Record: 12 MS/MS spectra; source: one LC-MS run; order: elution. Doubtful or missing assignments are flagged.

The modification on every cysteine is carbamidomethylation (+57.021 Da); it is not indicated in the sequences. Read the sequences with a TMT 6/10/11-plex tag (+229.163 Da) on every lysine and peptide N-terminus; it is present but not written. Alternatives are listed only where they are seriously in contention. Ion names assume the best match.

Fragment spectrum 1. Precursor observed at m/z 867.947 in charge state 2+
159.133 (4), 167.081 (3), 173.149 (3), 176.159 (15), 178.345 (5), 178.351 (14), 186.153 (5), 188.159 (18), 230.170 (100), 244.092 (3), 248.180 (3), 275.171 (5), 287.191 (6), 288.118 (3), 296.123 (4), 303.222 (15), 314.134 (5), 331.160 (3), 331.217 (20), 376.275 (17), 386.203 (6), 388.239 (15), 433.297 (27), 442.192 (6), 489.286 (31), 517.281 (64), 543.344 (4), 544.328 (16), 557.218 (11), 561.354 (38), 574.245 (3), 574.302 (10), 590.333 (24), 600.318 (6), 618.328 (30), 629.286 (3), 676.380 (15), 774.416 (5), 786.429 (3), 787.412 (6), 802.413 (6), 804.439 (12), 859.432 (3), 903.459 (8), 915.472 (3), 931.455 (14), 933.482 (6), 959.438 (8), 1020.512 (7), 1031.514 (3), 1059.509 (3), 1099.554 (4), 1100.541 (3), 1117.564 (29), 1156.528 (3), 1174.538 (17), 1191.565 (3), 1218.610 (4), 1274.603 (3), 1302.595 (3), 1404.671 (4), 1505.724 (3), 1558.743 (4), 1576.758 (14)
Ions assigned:
| m/z | ion |
|---|---|
| 376.275 | y1 +K |
| 433.297 | y2 +G |
| 561.354 | y4 +AG |
| 676.380 | y5 +D |
| 804.439 | y6 +Q |
| 931.455 | b7 |
| 1059.509 | b8 +Q |
| 1174.538 | b9 +D |
| 1302.595 | b11 +AG |
| 543.344 | y4-H2O |
| 544.328 | y4-NH3 |
| 786.429 | y6-H2O |
| 787.412 | y6-NH3 |
| 915.472 | y7-NH3 |
| 1156.528 | b9-H2O |
| 859.432 | precursor-NH3(2+) |
| 244.092 | DAG internal |
| 230.170 | cleaved tag |
Ranked matches: {"SQDSGVQQDAGGK": 0.40, "other": 0.60}

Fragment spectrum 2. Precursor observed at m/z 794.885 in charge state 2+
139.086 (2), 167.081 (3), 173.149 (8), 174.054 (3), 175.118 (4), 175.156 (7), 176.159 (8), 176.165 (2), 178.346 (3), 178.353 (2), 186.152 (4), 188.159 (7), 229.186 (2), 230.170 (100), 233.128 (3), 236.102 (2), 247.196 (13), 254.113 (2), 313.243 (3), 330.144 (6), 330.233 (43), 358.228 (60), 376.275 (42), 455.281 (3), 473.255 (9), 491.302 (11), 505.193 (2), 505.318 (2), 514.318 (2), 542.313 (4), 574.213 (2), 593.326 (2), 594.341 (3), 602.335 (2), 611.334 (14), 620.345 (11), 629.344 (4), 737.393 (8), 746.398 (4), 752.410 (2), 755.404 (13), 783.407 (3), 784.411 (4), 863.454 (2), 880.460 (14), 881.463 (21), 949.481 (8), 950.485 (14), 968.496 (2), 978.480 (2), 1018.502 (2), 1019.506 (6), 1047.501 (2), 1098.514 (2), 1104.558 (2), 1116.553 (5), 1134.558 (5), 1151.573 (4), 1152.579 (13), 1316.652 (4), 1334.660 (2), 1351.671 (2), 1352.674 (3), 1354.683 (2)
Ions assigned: no ion series assigned
Ranked matches: not identified

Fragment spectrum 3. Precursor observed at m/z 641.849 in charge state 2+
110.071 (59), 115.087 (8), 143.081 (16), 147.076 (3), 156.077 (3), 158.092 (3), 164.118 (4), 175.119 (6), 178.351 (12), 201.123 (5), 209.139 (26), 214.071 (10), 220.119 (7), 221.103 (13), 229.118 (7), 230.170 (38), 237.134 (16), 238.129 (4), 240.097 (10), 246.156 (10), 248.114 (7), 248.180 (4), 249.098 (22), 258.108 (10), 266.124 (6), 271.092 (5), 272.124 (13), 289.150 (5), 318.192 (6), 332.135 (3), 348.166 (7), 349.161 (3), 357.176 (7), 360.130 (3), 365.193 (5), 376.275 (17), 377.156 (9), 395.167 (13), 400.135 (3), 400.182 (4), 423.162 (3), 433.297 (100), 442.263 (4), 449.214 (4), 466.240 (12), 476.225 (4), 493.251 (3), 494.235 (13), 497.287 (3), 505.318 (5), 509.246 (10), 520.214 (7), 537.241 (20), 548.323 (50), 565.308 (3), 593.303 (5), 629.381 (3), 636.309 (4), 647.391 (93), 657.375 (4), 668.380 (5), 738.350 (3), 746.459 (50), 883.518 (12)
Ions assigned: no ion series assigned
Ranked matches: unidentified

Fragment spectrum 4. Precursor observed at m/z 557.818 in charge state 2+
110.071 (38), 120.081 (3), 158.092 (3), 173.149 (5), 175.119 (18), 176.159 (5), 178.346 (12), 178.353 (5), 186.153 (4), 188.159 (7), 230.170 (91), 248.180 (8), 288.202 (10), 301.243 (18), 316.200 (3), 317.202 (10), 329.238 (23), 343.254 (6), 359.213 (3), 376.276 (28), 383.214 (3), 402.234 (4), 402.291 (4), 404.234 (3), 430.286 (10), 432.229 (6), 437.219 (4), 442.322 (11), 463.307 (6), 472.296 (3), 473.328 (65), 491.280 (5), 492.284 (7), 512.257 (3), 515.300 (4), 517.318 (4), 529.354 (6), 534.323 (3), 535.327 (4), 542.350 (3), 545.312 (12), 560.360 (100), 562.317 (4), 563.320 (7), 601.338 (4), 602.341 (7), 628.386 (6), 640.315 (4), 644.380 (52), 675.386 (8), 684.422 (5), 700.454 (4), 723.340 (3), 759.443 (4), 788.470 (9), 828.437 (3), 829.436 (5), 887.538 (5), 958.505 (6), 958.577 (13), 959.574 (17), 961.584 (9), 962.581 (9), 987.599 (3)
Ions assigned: no ion series assigned
Ranked matches: no peptide assigned

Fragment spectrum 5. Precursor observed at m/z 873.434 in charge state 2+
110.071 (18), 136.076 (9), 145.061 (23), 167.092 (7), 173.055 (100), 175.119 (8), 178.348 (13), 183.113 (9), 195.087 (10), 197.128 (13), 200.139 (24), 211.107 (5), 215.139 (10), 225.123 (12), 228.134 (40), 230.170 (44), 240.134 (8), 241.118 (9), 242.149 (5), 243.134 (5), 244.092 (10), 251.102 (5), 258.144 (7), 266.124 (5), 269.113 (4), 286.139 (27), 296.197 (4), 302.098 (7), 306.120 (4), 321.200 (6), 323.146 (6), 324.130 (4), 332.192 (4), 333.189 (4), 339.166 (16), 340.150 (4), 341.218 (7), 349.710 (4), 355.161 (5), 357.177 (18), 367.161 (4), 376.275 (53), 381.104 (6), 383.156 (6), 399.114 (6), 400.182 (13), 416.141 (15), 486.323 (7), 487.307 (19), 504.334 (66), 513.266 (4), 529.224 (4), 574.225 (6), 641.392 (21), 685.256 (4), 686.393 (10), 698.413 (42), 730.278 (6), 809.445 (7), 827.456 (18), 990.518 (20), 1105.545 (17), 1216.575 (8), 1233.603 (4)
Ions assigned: no ion series assigned
Ranked matches: no reliable match

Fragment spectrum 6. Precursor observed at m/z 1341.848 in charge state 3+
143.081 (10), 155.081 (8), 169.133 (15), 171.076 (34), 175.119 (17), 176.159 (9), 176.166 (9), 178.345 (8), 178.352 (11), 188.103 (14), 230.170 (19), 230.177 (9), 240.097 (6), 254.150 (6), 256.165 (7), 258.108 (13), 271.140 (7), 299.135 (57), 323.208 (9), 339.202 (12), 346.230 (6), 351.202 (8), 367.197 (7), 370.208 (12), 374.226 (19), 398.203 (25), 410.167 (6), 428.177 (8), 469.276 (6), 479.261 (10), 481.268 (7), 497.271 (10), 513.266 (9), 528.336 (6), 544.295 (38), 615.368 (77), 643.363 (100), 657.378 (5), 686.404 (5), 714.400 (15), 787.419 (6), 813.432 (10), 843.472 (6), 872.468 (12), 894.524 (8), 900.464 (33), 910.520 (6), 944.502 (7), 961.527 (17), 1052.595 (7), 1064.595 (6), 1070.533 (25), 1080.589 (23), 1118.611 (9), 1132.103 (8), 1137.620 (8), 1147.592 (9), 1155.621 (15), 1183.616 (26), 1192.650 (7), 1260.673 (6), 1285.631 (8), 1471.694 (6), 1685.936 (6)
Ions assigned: no ion series assigned
Ranked matches: none found

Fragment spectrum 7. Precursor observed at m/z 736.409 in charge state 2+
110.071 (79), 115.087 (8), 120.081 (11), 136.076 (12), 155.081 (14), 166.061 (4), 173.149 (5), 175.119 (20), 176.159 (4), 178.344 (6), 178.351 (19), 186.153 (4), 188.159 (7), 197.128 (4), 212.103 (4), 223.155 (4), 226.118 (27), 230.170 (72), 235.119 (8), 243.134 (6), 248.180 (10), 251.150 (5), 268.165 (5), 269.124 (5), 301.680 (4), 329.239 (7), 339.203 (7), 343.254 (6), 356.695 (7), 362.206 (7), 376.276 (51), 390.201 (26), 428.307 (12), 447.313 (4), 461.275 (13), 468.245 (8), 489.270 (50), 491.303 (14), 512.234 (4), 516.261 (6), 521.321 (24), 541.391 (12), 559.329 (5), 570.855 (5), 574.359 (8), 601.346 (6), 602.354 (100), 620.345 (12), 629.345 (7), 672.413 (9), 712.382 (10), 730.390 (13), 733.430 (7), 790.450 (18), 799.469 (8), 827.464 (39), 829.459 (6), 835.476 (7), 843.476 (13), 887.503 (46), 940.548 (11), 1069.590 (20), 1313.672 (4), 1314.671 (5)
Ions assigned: no ion series assigned
Ranked matches: none found
Several fragments fit a peptide of similar m/z: CVLPQLELHPGLEDK (3+, m/z 736.08): y1 376.276, b2 489.270, y2 491.303, b3 602.354, y3 620.345, y4 733.430, y5 790.450, b5 827.464, y6 887.503, b6 940.548, b7 1069.590

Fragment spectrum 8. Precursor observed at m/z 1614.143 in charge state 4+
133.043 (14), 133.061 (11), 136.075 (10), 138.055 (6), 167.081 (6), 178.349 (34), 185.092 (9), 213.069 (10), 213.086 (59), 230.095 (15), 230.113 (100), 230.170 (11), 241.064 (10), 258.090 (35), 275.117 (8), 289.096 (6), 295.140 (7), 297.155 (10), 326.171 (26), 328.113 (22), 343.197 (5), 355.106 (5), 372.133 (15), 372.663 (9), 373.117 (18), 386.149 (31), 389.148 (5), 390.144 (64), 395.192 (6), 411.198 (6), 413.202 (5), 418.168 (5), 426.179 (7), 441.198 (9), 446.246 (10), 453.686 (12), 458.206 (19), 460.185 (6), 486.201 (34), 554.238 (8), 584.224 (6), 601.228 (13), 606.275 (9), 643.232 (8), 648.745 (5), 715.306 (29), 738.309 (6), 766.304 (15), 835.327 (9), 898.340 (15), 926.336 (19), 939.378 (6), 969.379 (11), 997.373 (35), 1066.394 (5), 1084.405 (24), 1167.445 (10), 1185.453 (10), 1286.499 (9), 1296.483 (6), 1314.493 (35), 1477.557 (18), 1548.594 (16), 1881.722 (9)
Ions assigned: no ion series assigned
Ranked matches: no peptide assigned

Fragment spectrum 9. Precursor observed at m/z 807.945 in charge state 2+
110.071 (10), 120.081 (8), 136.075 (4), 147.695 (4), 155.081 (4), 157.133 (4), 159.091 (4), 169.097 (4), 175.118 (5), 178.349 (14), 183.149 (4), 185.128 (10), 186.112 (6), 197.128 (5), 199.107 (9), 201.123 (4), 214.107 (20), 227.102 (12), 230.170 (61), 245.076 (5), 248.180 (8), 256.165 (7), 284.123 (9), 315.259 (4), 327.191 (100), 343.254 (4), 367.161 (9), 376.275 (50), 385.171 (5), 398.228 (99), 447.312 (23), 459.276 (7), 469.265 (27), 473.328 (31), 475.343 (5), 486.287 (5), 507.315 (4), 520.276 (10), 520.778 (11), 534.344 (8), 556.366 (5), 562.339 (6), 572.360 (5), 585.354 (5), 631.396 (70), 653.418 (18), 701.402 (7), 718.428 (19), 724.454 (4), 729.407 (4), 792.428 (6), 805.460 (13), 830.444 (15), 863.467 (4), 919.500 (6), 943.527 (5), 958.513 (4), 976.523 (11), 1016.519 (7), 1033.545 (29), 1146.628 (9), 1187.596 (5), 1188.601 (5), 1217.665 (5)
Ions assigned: no ion series assigned
Ranked matches: unassigned

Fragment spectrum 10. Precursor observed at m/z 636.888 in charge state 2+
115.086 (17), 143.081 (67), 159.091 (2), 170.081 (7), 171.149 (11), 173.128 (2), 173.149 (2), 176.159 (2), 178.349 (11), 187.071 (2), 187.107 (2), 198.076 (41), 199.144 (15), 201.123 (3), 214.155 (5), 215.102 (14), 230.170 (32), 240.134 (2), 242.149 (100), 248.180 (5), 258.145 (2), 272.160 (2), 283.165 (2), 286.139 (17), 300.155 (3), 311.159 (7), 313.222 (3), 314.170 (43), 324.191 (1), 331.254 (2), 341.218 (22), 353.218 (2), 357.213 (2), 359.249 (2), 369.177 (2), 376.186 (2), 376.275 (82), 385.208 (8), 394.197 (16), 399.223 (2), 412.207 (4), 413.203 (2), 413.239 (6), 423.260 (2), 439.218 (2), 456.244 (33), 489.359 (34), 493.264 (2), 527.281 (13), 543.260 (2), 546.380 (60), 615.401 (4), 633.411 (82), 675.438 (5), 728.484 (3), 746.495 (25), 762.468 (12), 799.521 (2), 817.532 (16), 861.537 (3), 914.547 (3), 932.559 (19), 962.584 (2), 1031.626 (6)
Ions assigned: no ion series assigned
Ranked matches: unidentified

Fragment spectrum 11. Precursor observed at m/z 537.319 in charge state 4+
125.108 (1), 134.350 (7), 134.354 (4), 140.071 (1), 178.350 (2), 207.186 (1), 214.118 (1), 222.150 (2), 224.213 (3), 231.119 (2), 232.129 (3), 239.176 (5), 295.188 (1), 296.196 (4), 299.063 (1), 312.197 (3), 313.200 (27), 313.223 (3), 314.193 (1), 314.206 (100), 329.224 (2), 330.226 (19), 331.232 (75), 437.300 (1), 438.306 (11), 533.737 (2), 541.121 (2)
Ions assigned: no ion series assigned
Ranked matches: unidentified

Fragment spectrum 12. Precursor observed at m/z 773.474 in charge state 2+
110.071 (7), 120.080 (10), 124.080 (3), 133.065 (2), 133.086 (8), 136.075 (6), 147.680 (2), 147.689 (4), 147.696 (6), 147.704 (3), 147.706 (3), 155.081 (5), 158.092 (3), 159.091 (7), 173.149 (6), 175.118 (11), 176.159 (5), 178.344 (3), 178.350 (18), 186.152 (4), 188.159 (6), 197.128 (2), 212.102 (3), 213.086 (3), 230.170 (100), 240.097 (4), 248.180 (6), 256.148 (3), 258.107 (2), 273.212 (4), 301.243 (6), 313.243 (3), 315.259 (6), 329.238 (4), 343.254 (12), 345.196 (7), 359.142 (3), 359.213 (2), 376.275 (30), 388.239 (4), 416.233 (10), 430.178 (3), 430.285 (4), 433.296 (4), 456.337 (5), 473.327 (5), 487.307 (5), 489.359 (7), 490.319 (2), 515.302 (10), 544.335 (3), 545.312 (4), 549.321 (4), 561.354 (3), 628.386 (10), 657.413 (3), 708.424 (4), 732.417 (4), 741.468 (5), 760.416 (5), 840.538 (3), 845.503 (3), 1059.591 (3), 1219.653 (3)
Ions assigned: no ion series assigned
Ranked matches: unidentified

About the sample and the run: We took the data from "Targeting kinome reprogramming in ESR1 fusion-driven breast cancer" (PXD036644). Organisms in this study: Homo sapiens and Mus musculus. Cryo-pulverized tumors lysed in 8M urea, LysC/trypsin digested, TMT11 labelled, high-pH RP fractionated (96 to 25 fractions); Fe-NTA phosphopeptide enrichment; Easy-nLC 1200 with Orbitrap Fusion Lumos, HCD. Digest: trypsin. Precursors were fragmented using HCD.